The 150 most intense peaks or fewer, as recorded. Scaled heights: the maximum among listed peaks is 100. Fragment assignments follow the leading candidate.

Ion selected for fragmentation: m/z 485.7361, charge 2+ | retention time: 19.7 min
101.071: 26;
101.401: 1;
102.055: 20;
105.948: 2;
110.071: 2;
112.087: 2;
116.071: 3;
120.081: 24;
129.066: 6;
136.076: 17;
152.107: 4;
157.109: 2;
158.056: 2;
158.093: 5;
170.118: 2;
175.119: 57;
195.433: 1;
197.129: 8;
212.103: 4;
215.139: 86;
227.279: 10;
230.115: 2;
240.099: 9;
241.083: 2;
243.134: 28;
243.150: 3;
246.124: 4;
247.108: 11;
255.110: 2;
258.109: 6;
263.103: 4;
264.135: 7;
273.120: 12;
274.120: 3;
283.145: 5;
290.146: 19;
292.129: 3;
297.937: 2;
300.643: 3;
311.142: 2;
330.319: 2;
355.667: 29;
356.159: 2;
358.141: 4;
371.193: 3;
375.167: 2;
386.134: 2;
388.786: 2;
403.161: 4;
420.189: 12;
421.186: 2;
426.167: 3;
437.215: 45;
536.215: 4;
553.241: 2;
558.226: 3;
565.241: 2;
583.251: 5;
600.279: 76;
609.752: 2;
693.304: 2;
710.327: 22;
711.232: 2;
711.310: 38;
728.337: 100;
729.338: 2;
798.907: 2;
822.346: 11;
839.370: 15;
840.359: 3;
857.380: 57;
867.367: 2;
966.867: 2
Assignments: 101.07 (Imm-Q), 102.06 (Imm-E), 112.09 (Imm-R-NH3), 120.08 (Imm-F), 136.08 (Imm-Y), 157.11 (y1-H2O), 158.09 (y1-NH3), 175.12 (y1), 215.14 (a2), 230.12 (int EQ-CO), 240.10 (int EQ-H2O), 243.13 (b2), 258.11 (int EQ), 263.10 (int FD), 273.12 (y2-NH3), 283.15 (int YF-CO), 290.15 (y2), 292.13 (y4-NH3^2+), 300.64 (y4^2+), 311.14 (int YF), 355.67 (y5-H2O^2+), 356.16 (y5-NH3^2+), 371.19 (b3), 420.19 (y3-NH3), 426.17 (int YFD), 437.22 (y3), 583.25 (y4-NH3), 600.28 (y4), 710.33 (y5-H2O), 711.31 (y5-NH3), 728.34 (y5), 729.34 (y5 13C), 839.37 (y6-H2O), 840.36 (y6-NH3), 857.38 (y6)
Call: LEQYFDR
Estimated confidence: firm, 99%
Lower-ranked matches: nothing close
Mods: none
Chemical formula: C44H63N11O14
Monoisotopic mass: 969.4556 Da
Precursor error: +2.1 ppm
Matched intensity: 85%
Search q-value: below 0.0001
Measured neutral mass: 969.458 Da
Stretches of unproven order: none

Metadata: The enzyme used for digestion was trypsin. Which fragmentation method? HCD.